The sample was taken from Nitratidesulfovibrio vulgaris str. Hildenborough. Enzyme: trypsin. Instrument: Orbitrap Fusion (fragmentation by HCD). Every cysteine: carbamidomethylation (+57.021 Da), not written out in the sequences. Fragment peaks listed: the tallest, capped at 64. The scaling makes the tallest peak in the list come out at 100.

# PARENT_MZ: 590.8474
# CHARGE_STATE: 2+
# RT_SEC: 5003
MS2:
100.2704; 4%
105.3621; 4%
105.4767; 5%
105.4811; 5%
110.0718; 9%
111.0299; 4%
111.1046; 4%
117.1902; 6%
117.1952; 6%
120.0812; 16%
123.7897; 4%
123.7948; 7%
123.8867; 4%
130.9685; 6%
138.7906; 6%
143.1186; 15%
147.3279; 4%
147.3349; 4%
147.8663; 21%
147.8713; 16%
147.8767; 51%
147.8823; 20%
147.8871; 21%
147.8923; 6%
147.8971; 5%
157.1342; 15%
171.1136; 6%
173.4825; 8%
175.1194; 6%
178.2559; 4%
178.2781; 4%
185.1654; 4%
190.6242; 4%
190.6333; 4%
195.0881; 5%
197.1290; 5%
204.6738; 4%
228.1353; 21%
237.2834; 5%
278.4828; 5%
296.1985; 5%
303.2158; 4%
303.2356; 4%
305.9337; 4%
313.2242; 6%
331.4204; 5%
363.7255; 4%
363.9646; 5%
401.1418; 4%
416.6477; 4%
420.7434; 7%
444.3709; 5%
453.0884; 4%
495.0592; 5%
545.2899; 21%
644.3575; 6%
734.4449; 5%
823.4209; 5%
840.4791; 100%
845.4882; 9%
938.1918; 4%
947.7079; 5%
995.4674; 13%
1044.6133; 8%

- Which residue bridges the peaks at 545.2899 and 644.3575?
  The separation is 99.0676, consistent with valine (V) at residue mass 99.0684.

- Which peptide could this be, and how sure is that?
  {"GLGLPVVPCIR": "99%"}

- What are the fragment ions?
  y1+ at 175.1194; y4+ at 545.2899; y5+ at 644.3575; y7+ at 840.4791; y7++ at 420.7434; b2+ at 171.1136; b3+ at 228.1353; a2+ at 143.1186; internal PVV at 296.1985

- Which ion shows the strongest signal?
  The peak at m/z 840.4791 belongs to y7+, i.e. the last 7 residues (PVVPCIR), charge 1+.

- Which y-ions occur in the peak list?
  y1, y4, y5 and y7.